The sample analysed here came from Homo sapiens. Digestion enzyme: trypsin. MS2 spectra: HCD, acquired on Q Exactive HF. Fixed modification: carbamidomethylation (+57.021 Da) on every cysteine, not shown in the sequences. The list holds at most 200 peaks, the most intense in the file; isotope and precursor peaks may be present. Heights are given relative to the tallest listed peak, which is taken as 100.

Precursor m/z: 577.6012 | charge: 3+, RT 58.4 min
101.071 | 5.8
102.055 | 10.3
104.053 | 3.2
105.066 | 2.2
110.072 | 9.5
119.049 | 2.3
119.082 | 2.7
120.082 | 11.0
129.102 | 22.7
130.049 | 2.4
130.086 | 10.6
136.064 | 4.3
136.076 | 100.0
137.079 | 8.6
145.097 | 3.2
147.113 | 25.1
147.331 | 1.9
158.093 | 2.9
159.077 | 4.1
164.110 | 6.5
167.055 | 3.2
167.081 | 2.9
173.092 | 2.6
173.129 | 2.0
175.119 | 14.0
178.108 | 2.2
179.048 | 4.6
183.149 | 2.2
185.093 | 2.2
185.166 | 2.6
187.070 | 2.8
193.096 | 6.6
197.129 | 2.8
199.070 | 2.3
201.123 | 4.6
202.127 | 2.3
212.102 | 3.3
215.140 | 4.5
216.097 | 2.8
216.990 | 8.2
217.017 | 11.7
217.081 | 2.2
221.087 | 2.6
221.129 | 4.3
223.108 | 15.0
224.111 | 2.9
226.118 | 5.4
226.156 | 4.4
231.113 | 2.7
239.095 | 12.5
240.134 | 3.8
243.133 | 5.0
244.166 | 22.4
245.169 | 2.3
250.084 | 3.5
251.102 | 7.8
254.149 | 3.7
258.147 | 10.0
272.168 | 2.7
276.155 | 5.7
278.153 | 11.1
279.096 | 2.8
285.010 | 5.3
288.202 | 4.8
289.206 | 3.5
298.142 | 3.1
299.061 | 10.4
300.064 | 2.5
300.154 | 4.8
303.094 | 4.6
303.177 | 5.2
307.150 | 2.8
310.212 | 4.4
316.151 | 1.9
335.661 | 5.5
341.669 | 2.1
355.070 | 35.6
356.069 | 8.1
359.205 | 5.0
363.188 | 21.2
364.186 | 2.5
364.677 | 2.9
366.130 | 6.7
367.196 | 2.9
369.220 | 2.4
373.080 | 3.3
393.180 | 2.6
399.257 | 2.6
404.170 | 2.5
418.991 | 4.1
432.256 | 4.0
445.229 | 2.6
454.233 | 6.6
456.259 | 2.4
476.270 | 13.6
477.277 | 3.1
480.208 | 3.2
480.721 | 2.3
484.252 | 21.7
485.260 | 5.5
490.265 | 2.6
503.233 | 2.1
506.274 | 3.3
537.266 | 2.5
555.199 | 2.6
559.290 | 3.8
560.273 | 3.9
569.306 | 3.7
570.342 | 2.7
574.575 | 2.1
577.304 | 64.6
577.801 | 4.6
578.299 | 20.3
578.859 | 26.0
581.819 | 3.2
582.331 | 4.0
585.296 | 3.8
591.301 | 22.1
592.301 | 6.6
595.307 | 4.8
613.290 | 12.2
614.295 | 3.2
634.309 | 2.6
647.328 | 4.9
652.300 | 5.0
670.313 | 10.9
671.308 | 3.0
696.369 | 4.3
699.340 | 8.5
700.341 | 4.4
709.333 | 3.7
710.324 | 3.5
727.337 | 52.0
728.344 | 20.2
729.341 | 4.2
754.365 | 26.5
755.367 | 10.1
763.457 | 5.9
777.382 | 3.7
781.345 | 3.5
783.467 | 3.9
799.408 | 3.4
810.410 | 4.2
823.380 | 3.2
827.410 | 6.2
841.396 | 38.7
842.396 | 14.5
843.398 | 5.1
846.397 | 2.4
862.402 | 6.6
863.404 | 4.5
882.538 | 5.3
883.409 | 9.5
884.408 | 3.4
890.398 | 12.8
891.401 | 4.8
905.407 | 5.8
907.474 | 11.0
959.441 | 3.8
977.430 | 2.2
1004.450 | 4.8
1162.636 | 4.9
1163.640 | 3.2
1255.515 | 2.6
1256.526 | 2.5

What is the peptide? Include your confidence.
#1 RTPEEGGYSYDISEK (very strong)

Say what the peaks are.
imm E: 102.06
y1-H2O: 129.10
y1-NH3: 130.09
imm Y: 136.08
imm Y M+1: 137.08
y1: 147.11
internal-EG-CO: 159.08
y3-H2O^2+: 173.09
internal-IS-CO: 173.13
b3^2+: 178.11
internal-EG: 187.07
internal-SE-H2O: 199.07
internal-IS: 201.12
internal-SE: 217.08
internal-YS-CO: 223.11
internal-YS-CO M+1: 224.11
internal-YS: 251.10
y2-H2O: 258.15
y2: 276.16
internal-YD: 279.10
b5-H2O^2+: 298.14
b5^2+: 307.15
internal-DIS: 316.15
b6^2+: 335.66
y3: 363.19
internal-SYD: 366.13
a4: 456.26
y4: 476.27
y4 M+1: 477.28
b9-H2O^2+: 480.21
b4: 484.25
a5: 585.30
y5: 591.30
y5 M+1: 592.30
b5: 613.29
b5 M+1: 614.30
b6-H2O: 652.30
b6: 670.31
a7: 699.34
a7 M+1: 700.34
b7-H2O: 709.33
b7: 727.34
b7 M+1: 728.34
b7 M+2: 729.34
y6: 754.37
y6 M+1: 755.37
y7-H2O: 823.38
y7: 841.40
y7 M+1: 842.40
y7 M+2: 843.40
a8: 862.40
a8 M+1: 863.40
b8: 890.40
b8 M+1: 891.40
b9: 977.43
y8: 1004.45
b11: 1255.52
b11 M+1: 1256.53

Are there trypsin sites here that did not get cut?
1 missed: after R1.

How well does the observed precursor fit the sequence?
Calculated m/z 577.6004 implies an error of +1.3 ppm.

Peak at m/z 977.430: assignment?
Peak m/z 977.430 -> b9: the first 9 residues (RTPEEGGYS), charge 1+.

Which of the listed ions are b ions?
b3, b4, b5, b6, b7, b8, b9 and b11.